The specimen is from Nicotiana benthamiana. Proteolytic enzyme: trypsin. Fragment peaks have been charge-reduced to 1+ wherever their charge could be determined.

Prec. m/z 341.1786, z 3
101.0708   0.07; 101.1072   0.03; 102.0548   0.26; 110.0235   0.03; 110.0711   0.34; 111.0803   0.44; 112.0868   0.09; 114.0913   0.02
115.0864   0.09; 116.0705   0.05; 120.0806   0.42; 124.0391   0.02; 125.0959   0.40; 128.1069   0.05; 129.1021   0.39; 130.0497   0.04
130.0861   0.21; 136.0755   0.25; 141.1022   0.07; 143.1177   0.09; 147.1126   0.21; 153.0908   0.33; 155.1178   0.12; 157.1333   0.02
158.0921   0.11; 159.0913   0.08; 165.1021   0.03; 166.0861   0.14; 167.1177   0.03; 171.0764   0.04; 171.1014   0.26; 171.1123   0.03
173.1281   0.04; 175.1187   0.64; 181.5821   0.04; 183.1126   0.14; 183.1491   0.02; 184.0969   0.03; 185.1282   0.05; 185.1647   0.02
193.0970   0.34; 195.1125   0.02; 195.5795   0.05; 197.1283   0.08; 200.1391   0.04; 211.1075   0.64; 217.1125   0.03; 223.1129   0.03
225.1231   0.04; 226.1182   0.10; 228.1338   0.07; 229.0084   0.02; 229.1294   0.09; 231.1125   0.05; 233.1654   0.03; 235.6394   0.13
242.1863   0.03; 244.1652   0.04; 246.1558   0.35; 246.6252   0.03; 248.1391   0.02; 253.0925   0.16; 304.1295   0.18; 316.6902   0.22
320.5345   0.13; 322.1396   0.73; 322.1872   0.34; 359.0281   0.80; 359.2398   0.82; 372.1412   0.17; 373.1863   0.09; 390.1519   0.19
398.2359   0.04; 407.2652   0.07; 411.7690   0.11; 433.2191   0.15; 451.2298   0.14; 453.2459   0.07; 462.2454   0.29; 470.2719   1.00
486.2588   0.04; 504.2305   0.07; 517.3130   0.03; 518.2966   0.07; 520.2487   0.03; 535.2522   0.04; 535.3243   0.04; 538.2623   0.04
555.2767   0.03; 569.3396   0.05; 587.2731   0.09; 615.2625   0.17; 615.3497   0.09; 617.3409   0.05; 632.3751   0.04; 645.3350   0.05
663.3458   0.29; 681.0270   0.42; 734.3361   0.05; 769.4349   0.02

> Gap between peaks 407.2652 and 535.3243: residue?
The two peaks differ by 128.0591; this matches glutamine (Q), residue mass 128.0586.

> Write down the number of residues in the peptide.
Residue count: 8.

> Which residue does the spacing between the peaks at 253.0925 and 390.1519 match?
gap=137.0594; residue=histidine (H); residue mass=137.0589

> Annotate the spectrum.
  101.0708 imm. Q
  101.1072 imm. K
  110.0711 imm. H
  120.0806 imm. F
  129.1021 y1-H2O+
  130.0861 y1-NH3+
  147.1126 y1+
  195.5795 b3++
  242.1863 y2-H2O+
  253.0925 b2+
  316.6902 y5++
  372.1412 b3-H2O+
  390.1519 b3+
  407.2652 y3+
  517.3130 y4-H2O+
  518.2966 y4-NH3+
  535.3243 y4+
  615.2625 b5+
  615.3497 y5-NH3+
  632.3751 y5+
  769.4349 y6+

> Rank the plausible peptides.
DHHPQFLK (0.99)

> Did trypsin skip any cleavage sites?
Zero missed sites.

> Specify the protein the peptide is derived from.
Histone-lysine N-methyltransferase 2D-like (LOC104239556, A0A1U7XSC3, Nicotiana sylvestris), residues 892 to 899 (shared; other genes: 1).

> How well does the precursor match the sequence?
Computed m/z 341.1786, giving -0.1 ppm error.